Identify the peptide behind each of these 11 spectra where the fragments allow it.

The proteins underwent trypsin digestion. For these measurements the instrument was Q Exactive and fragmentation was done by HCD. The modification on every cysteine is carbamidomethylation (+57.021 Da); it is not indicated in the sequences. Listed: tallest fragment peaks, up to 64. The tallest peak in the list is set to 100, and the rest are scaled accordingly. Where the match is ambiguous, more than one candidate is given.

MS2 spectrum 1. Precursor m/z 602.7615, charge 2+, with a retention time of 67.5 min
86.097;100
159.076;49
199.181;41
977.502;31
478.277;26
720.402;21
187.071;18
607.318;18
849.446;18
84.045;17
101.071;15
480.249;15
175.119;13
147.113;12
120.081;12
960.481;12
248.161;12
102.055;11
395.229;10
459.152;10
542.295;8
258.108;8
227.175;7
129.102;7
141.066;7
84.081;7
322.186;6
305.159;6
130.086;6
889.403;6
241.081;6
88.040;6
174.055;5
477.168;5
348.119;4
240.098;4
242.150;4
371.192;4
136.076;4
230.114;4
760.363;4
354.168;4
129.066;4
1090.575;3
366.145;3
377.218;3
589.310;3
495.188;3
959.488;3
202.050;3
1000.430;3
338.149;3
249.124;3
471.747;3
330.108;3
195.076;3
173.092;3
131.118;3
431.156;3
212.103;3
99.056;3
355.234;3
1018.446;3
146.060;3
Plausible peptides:
1. EGEEGGGEERR (doubtful, 35%)
Observed mass: 1203.508 Da
Peaks accounted for:
175.119 → y1
589.310 → y4
760.363 → y7
889.403 → y8
1018.446 → y9
187.071 → b2
1000.430 → y9-H2O
102.055 → a1
159.076 → a2
84.045 → immonium E-H2O

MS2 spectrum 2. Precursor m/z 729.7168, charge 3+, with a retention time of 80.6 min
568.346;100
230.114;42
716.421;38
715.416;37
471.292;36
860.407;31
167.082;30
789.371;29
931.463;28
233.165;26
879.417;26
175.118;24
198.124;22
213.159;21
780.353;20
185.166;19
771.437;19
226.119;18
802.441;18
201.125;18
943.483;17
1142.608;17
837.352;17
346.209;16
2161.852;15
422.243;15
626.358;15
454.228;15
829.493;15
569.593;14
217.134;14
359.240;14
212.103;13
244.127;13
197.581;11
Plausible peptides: none found
Observed mass: 2186.129 Da

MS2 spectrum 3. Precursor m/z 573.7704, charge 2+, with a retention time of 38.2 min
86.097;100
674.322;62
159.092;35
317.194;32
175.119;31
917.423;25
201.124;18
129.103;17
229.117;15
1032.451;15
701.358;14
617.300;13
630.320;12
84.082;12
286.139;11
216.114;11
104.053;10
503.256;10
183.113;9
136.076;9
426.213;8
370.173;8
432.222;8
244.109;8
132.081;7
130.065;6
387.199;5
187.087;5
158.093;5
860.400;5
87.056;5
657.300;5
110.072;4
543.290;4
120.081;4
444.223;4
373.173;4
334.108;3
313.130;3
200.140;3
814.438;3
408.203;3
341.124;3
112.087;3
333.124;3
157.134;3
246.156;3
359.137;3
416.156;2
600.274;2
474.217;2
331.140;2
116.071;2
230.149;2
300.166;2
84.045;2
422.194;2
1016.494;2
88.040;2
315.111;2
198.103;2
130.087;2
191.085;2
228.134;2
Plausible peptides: not identified
Observed mass: 1145.526 Da

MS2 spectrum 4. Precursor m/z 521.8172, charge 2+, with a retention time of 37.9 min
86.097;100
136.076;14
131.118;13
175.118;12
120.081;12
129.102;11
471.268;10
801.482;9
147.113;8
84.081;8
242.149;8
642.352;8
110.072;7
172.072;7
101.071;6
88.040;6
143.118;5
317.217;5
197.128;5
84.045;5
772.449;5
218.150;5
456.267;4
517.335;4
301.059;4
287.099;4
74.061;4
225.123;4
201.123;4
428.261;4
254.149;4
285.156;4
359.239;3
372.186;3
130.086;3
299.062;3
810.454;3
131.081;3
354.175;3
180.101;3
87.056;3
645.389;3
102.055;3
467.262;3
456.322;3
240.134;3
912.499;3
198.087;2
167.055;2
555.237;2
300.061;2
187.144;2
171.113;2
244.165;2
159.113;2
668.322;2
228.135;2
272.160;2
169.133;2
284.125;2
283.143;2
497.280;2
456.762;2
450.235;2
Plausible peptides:
1. IQGVQSIVAK (fairly confident, 85%)
Observed mass: 1041.620 Da | Order taken from the database: I1-Q2, G3-V4, S6-I7
Peaks accounted for:
147.113 → y1
218.150 → y2
317.217 → y3
517.335 → y5
645.389 → y6
801.482 → y8
242.149 → b2
129.102 → y1-H2O
130.086 → y1-NH3
201.123 → y2-NH3
456.267 → y9-H2O^2
456.762 → y9-NH3^2
225.123 → b2-NH3
143.118 → internal VA-CO
171.113 → internal VA
228.135 → internal VQ
285.156 → internal QGV
372.186 → internal GVQS
84.045 → immonium Q-NH3
84.081 → immonium K-NH3
86.097 → immonium L/I
101.071 → immonium Q

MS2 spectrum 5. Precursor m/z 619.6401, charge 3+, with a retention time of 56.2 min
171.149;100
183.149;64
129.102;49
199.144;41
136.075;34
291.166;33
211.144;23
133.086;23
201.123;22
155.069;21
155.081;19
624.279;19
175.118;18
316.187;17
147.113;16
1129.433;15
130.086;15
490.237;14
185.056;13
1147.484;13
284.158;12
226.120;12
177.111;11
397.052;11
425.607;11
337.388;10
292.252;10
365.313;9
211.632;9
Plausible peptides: not identified
Observed mass: 1855.898 Da

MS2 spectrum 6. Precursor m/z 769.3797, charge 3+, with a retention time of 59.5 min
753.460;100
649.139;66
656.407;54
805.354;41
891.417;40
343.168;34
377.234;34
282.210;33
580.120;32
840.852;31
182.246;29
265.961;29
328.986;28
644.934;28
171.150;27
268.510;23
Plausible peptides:
1. YHAVGNYYLNDENPPLRGTL (tentative, 60%)
Observed mass: 2305.117 Da
Peaks accounted for:
656.407 → y6
753.460 → y7
377.234 → y7^2
805.354 → b7

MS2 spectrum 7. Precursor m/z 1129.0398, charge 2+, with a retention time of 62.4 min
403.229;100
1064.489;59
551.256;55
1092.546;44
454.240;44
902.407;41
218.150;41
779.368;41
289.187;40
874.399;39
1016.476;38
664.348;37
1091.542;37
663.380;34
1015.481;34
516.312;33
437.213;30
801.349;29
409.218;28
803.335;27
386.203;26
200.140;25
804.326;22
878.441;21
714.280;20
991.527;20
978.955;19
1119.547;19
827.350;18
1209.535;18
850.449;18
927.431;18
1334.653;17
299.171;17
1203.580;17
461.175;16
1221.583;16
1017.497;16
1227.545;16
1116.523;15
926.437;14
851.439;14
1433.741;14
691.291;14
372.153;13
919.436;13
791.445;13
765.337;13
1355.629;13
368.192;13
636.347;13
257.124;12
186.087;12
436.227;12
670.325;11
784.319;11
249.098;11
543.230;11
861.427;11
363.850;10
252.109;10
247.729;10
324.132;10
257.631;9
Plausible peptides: unknown
Observed mass: 2256.065 Da

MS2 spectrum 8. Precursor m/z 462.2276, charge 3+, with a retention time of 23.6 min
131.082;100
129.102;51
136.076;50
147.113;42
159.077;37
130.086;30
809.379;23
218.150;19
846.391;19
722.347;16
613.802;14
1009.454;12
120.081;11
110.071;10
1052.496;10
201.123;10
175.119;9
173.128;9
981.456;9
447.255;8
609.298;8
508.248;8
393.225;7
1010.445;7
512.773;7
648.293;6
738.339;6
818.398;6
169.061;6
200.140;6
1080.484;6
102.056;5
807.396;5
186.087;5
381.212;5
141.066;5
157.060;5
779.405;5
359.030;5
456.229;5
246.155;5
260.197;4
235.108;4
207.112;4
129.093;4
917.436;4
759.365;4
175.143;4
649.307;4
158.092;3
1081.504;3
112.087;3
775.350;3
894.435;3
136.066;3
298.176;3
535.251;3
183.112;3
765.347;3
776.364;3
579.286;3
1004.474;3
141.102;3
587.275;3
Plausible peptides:
1. SASDIDRSTAYAK (fairly confident, 90%)
Observed mass: 1383.661 Da | Order taken from the database: S1-A2, S3-D4, D6-A10
Peaks accounted for:
147.113 → y1
218.150 → y2
381.212 → y3
456.229 → y8^2
512.773 → y9^2
613.802 → y11^2
159.077 → b2
1004.474 → b10
129.102 → y1-H2O
130.086 → y1-NH3
200.140 → y2-H2O
201.123 → y2-NH3
779.405 → y7-NH3
894.435 → y8-NH3
141.066 → b2-H2O
131.082 → a2
207.112 → internal AY-CO
235.108 → internal AY
112.087 → immonium R-NH3
136.076 → immonium Y

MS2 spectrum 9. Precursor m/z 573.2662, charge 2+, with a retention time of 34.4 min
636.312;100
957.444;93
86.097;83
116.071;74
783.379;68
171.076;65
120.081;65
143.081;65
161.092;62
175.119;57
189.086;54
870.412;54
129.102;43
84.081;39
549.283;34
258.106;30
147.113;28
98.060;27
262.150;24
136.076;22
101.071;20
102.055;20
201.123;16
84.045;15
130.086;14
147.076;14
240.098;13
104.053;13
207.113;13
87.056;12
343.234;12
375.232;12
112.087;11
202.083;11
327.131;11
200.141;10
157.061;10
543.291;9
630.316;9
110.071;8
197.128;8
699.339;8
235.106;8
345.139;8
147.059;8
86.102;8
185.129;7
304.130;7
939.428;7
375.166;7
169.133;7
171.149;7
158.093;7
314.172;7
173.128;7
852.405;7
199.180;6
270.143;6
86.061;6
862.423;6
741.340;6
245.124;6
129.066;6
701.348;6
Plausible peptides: no reliable match
Observed mass: 1144.518 Da

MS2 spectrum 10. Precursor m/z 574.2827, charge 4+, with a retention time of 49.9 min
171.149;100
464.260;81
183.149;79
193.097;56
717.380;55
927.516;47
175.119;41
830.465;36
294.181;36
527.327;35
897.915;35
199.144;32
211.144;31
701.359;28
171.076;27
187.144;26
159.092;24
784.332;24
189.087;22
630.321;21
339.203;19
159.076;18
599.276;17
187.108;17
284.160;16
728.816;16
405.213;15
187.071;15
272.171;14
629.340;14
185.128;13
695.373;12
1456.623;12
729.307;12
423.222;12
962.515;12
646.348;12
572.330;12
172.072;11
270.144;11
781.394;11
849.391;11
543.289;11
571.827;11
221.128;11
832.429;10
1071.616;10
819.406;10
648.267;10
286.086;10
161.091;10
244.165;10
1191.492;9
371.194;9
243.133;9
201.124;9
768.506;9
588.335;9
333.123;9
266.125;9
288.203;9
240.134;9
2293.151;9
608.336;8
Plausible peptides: unidentified
Observed mass: 2293.102 Da

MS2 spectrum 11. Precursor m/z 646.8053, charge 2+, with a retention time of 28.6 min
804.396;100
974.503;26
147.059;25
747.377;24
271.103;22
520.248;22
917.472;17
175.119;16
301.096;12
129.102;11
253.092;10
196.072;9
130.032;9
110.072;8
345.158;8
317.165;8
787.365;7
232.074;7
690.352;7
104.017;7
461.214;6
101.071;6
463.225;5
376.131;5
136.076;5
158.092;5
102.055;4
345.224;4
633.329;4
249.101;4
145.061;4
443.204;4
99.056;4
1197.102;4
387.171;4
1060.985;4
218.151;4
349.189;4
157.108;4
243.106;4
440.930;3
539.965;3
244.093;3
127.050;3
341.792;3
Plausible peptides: unassigned
Observed mass: 1291.596 Da